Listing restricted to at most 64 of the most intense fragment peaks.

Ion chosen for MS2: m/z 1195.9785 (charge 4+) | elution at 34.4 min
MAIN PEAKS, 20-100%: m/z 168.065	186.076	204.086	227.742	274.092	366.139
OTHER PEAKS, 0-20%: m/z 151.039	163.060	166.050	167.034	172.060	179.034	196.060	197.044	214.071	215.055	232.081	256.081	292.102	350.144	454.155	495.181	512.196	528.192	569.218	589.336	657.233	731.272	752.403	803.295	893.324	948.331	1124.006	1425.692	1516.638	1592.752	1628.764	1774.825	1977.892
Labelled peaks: no ion series assigned
ID: none found
Measured neutral mass: 4779.885 Da

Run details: Proteolysis: trypsin. The spectra were recorded with HCD fragmentation.